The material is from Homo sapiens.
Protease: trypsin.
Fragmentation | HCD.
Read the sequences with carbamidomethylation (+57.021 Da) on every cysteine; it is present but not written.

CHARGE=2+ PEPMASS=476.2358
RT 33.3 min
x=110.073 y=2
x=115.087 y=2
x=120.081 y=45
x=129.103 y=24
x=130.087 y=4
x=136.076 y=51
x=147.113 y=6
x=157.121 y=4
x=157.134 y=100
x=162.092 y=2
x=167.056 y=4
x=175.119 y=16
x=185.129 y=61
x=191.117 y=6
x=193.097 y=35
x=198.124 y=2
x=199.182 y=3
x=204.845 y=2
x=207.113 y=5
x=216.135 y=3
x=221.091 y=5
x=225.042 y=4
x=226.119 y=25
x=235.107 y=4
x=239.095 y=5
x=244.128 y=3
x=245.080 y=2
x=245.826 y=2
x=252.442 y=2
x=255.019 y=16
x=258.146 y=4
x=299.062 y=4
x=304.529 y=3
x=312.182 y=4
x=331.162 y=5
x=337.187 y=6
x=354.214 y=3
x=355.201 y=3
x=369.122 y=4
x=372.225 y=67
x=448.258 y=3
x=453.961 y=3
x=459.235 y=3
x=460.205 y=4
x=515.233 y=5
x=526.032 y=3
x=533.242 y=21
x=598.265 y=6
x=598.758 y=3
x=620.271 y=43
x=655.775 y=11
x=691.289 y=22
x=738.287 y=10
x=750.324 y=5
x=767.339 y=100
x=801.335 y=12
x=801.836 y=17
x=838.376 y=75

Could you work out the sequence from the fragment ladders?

The precursor sits at m/z 476.2358 with charge 2+, so the neutral mass is 950.457 Da.

y series, C-terminal residue first, counted from water plus a proton (19.018):
y1 147.113: +128.095 = K
y ion 533.242: +386.129 = a gap of unknown composition
y ion 620.271: +87.029 = S
y ion 767.339: +147.068 = F
y ion 838.376: +71.037 = A
Step from the final y ion to the whole peptide (MH+): 113.09 = L/I

These singly charged ions give only part of the sequence: LAFS[386.129 Da]K. L stands for leucine or isoleucine, which have the same mass.

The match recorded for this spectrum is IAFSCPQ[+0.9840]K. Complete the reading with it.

- C[+57.0215]PQ[+0.9840]: calculated 386.126, observed 386.129
Whole peptide: calculated 950.453 Da, measured 950.457.

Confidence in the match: 0.99
Peak identities: 147.113 [y1], 533.242 [y4], 620.271 [y5], 767.339 [y6], 838.376 [y7], 185.129 [b2], 129.103 [y1-H2O], 130.087 [y1-NH3], 258.146 [y2-H2O], 355.201 [y3-H2O], 157.134 [a2], 207.113 [internal FS-CO], 235.107 [internal FS], 120.081 [imm(F)]